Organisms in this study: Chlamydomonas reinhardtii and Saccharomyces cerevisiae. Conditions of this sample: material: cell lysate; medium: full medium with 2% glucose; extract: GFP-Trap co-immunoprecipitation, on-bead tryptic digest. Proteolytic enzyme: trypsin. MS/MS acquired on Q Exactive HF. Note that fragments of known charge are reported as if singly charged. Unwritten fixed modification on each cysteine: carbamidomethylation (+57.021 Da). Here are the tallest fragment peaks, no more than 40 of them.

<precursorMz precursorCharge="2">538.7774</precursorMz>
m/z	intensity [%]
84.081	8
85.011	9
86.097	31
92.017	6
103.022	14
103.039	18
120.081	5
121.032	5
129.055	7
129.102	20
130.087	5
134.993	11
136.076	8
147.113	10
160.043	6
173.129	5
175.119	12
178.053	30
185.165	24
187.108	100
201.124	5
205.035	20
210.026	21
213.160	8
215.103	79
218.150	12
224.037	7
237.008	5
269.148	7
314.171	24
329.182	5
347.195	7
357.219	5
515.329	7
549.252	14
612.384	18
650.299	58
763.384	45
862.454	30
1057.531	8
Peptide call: DVVITSDEAK
Estimated probability: 0.99
Other possibilities: nothing close
Mods: none; Monoisotopic mass: 1075.5397 Da; Error: +0.5 ppm; Explained intensity: 68%; Bonds covered: 7 of 9; Organism: Saccharomyces cerevisiae; Measured neutral mass: 1075.540 Da; Order taken from the database: D1-V2, S6-D7
Annotated peaks:
| m/z | ion |
|---|---|
| 187.108 | a2 |
| 215.103 | b2 |
| 650.299 | y6 |
| 763.384 | y7 |
| 86.097 | imm(L/I) |
| 862.454 | y8 |
| 185.165 | VI-CO internal |
| 314.171 | b3 |
| 129.102 | y1-H2O |
| 549.252 | y5 |
| 218.150 | y2 |
| 147.113 | y1 |
| 84.081 | imm(K-NH3) |
| 213.160 | VI internal |
| 347.195 | y3 |
| 201.124 | y2-NH3 |
| 329.182 | y3-H2O |
| 130.087 | y1-NH3 |